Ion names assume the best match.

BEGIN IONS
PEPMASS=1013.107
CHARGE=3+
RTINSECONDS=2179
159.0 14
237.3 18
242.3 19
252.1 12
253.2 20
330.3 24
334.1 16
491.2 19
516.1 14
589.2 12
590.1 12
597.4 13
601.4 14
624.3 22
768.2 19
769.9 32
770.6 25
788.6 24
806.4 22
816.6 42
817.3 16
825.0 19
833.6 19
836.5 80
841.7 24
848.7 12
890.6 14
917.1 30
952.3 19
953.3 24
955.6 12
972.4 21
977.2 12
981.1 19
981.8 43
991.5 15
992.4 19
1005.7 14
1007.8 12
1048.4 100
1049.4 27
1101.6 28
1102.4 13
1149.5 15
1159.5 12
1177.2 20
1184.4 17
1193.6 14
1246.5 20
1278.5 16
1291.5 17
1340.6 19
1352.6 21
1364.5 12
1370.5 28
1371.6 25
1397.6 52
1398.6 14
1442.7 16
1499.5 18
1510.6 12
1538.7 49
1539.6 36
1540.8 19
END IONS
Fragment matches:
624.3: y5
836.5: y7
1048.4: y9
589.2: y10++
1278.5: y11
1538.7: y13
769.9: y13++
890.6: y15++
1352.6: y23++
334.1: b2
1499.5: b12
1101.6: b18++
1159.5: y10-H2O
972.4: a8
1049.4: y9 isotope
1539.6: y13 isotope
Suggested sequence: WM[+15.9949]N[+0.9840]VGHEEEELKPYTEPDPDFNDTK (confidence 0.65); or WM[+15.9949]NVGHEEEELKPYTEPDPDFNDTK isolated at M+1 (confidence 0.05); or another sequence or form (confidence 0.30)
The 1 Da shift has two readings: isotope or deamidation.
Measured neutral mass: 3036.299 Da

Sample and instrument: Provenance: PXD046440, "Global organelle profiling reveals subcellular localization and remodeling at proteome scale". Species in the dataset: Homo sapiens and Human coronavirus OC43. Conditions of this sample: strain: HEK293; material: cells. Digestion protease: trypsin. Run on Orbitrap Fusion Lumos, fragmented with HCD. Fragment m/z values are accurate only to about 0.5.